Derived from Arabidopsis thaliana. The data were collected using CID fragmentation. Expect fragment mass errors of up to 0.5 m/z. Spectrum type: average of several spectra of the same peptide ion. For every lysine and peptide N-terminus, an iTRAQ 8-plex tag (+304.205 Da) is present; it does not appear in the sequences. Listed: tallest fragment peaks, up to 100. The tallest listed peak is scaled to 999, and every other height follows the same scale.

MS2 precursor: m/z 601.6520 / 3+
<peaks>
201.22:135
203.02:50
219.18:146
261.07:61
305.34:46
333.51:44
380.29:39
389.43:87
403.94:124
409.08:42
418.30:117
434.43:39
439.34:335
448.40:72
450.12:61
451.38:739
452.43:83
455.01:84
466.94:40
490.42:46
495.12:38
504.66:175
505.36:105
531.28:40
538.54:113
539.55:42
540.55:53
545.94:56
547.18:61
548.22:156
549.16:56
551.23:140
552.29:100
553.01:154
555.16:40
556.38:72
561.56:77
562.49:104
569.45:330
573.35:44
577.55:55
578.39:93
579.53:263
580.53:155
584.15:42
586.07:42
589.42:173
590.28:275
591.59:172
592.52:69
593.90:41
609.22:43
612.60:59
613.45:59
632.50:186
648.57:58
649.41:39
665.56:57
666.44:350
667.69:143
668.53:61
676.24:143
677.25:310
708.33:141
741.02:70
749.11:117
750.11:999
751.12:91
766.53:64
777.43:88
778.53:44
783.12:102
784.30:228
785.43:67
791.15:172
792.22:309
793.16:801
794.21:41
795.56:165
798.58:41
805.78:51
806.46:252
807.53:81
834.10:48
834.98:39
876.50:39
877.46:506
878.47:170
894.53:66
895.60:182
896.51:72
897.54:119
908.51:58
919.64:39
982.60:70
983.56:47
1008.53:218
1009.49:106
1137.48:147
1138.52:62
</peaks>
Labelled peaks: 451.38 = y1 | 877.46 = b6 | 666.44 = y3 | 439.34 = b6^2 | 569.45 = b8^2 | 677.25 = b10^2 | 579.53 = y2 | 806.46 = b5 | 1008.53 = b7 | 504.66 = b7^2 | 878.47 = b6 M+1 | 795.56 = y4 | 1137.48 = b8 | 403.94 = b5^2 | 1009.49 = b7 M+1 | 578.39 = b3 | 777.43 = y4-18 | 452.43 = y1 M+1 | 807.53 = b5 M+1 | 1138.52 = b8 M+1 | 908.51 = y5-18
Likeliest peptide: SDAVEAMESQK, probability 99%
Modified residues: only the fixed ones
Molecular formula: C61[13C]14H127N19[15N]2O27S
Explained intensity: 35%
Cleavages seen: 7 of 10
From protein: Probable ATP synthase 24 kDa subunit, mitochondrial (At2g21870, Q9SJ12)
Protein's organism: Arabidopsis thaliana